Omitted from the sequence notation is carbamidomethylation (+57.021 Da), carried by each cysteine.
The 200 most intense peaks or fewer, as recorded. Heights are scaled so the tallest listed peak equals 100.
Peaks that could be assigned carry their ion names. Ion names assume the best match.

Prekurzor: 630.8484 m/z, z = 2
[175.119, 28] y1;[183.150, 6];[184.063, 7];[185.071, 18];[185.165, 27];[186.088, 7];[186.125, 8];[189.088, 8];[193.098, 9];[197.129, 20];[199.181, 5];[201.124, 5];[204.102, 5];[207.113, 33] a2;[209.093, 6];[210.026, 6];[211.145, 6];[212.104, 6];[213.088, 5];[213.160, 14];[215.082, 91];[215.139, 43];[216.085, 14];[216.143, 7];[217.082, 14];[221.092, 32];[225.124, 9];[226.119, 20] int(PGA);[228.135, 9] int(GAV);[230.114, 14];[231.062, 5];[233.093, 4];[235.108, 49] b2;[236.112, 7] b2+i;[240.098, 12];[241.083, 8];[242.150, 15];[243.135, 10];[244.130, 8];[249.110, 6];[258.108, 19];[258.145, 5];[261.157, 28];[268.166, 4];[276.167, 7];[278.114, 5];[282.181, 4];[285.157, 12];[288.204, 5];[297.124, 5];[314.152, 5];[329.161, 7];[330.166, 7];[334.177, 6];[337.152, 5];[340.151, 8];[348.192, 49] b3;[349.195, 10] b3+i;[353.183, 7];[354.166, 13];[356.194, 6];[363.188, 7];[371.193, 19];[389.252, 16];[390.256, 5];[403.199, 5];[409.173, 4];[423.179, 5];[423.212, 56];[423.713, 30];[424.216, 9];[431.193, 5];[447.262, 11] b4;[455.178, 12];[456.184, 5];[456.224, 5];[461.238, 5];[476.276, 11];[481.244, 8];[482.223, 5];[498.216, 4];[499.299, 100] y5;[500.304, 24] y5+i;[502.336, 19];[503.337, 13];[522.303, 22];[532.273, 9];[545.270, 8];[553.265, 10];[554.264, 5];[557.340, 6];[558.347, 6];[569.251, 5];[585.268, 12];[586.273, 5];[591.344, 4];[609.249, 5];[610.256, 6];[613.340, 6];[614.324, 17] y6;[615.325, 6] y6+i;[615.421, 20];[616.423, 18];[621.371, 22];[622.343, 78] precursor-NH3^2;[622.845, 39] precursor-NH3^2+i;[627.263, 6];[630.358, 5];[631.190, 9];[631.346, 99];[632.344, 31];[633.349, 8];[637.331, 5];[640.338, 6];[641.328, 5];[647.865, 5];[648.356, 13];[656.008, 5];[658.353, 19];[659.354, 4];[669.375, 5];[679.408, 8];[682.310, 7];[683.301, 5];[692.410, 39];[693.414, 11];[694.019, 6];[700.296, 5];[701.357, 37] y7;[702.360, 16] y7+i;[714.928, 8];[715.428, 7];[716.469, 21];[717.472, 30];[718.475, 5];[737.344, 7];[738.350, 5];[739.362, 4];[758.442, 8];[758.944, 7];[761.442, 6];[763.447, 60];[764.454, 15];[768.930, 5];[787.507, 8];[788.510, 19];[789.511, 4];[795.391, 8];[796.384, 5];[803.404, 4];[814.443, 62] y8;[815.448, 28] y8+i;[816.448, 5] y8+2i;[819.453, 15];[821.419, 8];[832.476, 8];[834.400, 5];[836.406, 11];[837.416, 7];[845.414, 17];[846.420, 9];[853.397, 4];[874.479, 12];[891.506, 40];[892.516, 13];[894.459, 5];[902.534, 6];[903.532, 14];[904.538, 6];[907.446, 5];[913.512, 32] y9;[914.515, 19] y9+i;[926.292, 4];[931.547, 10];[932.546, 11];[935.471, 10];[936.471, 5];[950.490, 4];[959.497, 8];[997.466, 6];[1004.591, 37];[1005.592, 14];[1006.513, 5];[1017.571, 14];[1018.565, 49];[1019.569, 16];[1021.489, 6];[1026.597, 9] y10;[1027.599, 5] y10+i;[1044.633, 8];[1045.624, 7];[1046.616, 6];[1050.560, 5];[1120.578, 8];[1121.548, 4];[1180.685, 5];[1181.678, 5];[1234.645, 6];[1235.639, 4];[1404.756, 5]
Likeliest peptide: SFLVLSDPGAVR
Estimated probability: 0.95
Could also be: none in contention
Monoisotopic mass: 1259.6874 Da; Cleavages seen: 7 of 11; Protein match: Cytochrome P450 (CHLRE_16g678437v5, A0A2K3CVX2); Residues: 136-147; Species: Chlamydomonas reinhardtii; Neutral mass: 1259.682 Da; Order not fixed by the main ion series: S1-F2, P8-V11
Probable co-eluting peptide: ELDDATLLLTR, 2+, precursor 630.35. Ions: b2 243.135; y2 276.167; y3 389.252; y4 502.336; y5 615.421; y6 716.469; y7 787.507; y8 902.534

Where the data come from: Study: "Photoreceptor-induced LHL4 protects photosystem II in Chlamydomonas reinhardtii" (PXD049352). This sample is of Chlamydomonas reinhardtii origin. Digestion enzyme: trypsin. Analysis was carried out on Orbitrap Exploris 480.